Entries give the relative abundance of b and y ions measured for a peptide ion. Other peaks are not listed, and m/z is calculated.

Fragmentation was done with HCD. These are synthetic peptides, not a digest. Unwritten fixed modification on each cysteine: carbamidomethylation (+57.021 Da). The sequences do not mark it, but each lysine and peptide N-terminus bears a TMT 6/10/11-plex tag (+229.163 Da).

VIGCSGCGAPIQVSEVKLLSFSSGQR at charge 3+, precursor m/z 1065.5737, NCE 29
1) 175.119/17 <y1>
2) 303.178/3 <y2>
3) 329.239/69 <b1>
4) 360.199/5 <y3>
5) 442.323/47 <b2>
6) 447.231/6 <y4>
7) 499.344/14 <b3>
8) 534.263/11 <y5>
9) 659.375/15 <b4>
10) 676.398/14 <y10^2>
11) 681.331/14 <y6>
12) 725.933/24 <y11^2>
13) 746.407/11 <b5>
14) 768.363/37 <y7>
15) 790.454/8 <y12^2>
16) 803.428/8 <b6>
17) 833.970/24 <y13^2>
18) 881.448/25 <y8>
19) 883.504/12 <y14^2>
20) 947.533/14 <y15^2>
21) 963.459/10 <b7>
22) 994.532/24 <y9>
23) 1020.480/21 <b8>
24) 1052.602/59 <y17^2>
25) 1088.120/11 <y18^2>
26) 1091.518/100 <b9>
27) 1101.095/34 <b17^2>
28) 1116.631/14 <y19^2>
29) 1157.637/20 <b18^2>
30) 1196.646/8 <y20^2>
31) 1214.179/24 <b19^2>
32) 1225.157/10 <y21^2>
33) 1257.695/10 <b20^2>
34) 1268.673/13 <y22^2>
35) 1301.654/15 <b11>
36) 1331.229/6 <b21^2>
37) 1348.688/11 <y23^2>
38) 1351.790/18 <y10>
39) 1377.199/37 <y24^2>
40) 1429.713/8 <b12>
41) 1433.741/38 <y25^2>
42) 1450.858/10 <y11>
43) 1510.801/15 <b25^2>
44) 1528.781/7 <b13>
45) 1666.932/21 <y13>
46) 1744.856/5 <b15>
47) 1766.001/10 <y14>
48) 1894.060/5 <y15>

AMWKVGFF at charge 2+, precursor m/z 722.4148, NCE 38
1) 301.207/68 <b1>
2) 432.248/59 <b2>
3) 488.296/100 <b4^2>
4) 537.830/59 <b5^2>
5) 566.341/74 <b6^2>
6) 618.327/34 <b3>
7) 639.875/42 <b7^2>
8) 826.502/31 <y5>
9) 975.585/13 <b4>
10) 1012.582/22 <y6>
11) 1143.622/28 <y7>

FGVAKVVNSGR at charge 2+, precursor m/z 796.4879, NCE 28
1) 175.119/60 <y1>
2) 232.140/16 <y2>
3) 319.172/21 <y3>
4) 377.239/65 <b1>
5) 433.215/24 <y4>
6) 434.260/49 <b2>
7) 481.315/26 <b5^2>
8) 494.809/6 <y7^2>
9) 530.327/16 <y8^2>
10) 530.850/33 <b6^2>
11) 532.284/26 <y5>
12) 533.328/54 <b3>
13) 579.861/11 <y9^2>
14) 580.384/36 <b7^2>
15) 604.366/46 <b4>
16) 608.372/24 <y10^2>
17) 631.352/30 <y6>
18) 637.405/35 <b8^2>
19) 680.921/15 <b9^2>
20) 709.432/22 <b10^2>
21) 961.624/38 <b5>
22) 988.610/22 <y7>
23) 1059.647/70 <y8>
24) 1060.692/38 <b6>
25) 1158.716/17 <y9>
26) 1159.760/21 <b7>
27) 1215.737/100 <y10>
28) 1273.803/12 <b8>

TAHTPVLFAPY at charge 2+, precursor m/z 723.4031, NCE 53
1) 182.081/4 <y1>
2) 279.134/44 <y2>
3) 331.218/44 <b1>
4) 369.211/12 <b5^2>
5) 402.255/100 <b2>
6) 418.745/2 <b6^2>
7) 539.314/43 <b3>
8) 640.362/15 <b4>
9) 737.414/1 <b5>
10) 836.483/2 <b6>

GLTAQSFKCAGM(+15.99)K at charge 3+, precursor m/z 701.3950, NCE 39
1) 287.192/72 <b1>
2) 376.276/100 <y1>
3) 400.276/73 <b2>
4) 501.323/79 <b3>
5) 572.361/58 <b4>
6) 646.392/70 <b8^2>
7) 700.419/59 <b5>
8) 701.883/30 <y8^2>
9) 726.408/35 <b9^2>
10) 761.926/24 <b10^2>
11) 787.451/33 <b6>
12) 790.437/26 <b11^2>
13) 863.955/14 <b12^2>
14) 934.520/27 <b7>

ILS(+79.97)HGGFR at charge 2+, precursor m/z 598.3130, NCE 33
1) 175.119/100 <y1>
2) 322.187/11 <y2>
3) 343.254/80 <b1>
4) 379.209/11 <y3>
5) 436.230/29 <y4>
6) 456.338/41 <b2>
7) 573.289/86 <y5>

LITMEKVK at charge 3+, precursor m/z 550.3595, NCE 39
1) 343.254/100 <b1>
2) 376.276/69 <y1>
3) 416.805/36 <y3^2>
4) 456.338/40 <b2>
5) 475.344/33 <y2>
6) 481.326/17 <y4^2>
7) 546.846/24 <y5^2>
8) 557.386/24 <b3>
9) 587.867/24 <b6^2>
10) 597.370/69 <y6^2>
11) 637.401/19 <b7^2>
12) 653.912/81 <y7^2>
13) 688.427/12 <b4>
14) 817.469/14 <b5>
15) 961.645/5 <y4>
16) 1092.685/2 <y5>
17) 1193.733/5 <y6>

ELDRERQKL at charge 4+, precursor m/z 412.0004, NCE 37
1) 132.102/12 <y1>
2) 343.528/16 <b6^3>
3) 353.559/48 <y6^3>
4) 359.213/100 <b1>
5) 372.216/30 <b4^2>
6) 386.214/9 <b7^3>
7) 387.263/18 <y4^2>
8) 391.902/12 <y7^3>
9) 429.596/23 <y8^3>
10) 436.737/14 <b5^2>
11) 451.785/29 <y5^2>
12) 472.297/29 <b2>
13) 489.360/33 <y2>
14) 505.300/3 <b8^3>
15) 514.788/38 <b6^2>
16) 587.324/48 <b3>
17) 617.418/8 <y3>
18) 872.468/4 <b5>

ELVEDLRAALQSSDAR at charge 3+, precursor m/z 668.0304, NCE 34
1) 175.119/4 <y1>
2) 246.156/75 <y2>
3) 359.213/4 <b1>
4) 472.297/2 <b2>
5) 542.814/2 <b7^2>
6) 571.365/2 <b3>
7) 594.328/100 <y11^2>
8) 651.842/2 <y12^2>
9) 815.435/24 <b5>
10) 878.968/27 <b14^2>

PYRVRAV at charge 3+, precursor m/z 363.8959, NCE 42
1) 118.086/35 <y1>
2) 189.123/18 <y2>
3) 323.697/100 <b3^2>
4) 327.223/16 <b1>
5) 345.224/92 <y3>
6) 382.232/50 <y6^2>
7) 444.293/59 <y4>
8) 490.286/57 <b2>
9) 646.387/6 <b3>

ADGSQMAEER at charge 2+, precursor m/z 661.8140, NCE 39
1) 175.119/100 <y1>
2) 301.207/26 <b1>
3) 304.162/99 <y2>
4) 416.234/78 <b2>
5) 433.204/4 <y3>
6) 473.256/8 <b3>
7) 504.241/12 <y4>
8) 560.288/16 <b4>
9) 635.282/10 <y5>
10) 688.346/84 <b5>
11) 763.340/6 <y6>
12) 819.387/42 <b6>
13) 850.372/5 <y7>
14) 890.424/40 <b7>
15) 907.394/84 <y8>
16) 1019.467/39 <b8>
17) 1022.421/21 <y9>
18) 1148.509/20 <b9>

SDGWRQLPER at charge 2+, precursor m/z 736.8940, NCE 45
1) 175.119/100 <y1>
2) 304.162/4 <y2>
3) 317.202/12 <b1>
4) 401.214/29 <y3>
5) 416.219/15 <b5^2>
6) 432.229/43 <b2>
7) 480.248/4 <b6^2>
8) 489.251/23 <b3>
9) 514.298/14 <y4>
10) 521.283/20 <y8^2>
11) 536.790/2 <b7^2>
12) 642.357/16 <y5>
13) 649.838/3 <b9^2>
14) 675.330/23 <b4>
15) 831.431/14 <b5>
16) 959.490/2 <b6>
17) 1041.559/4 <y8>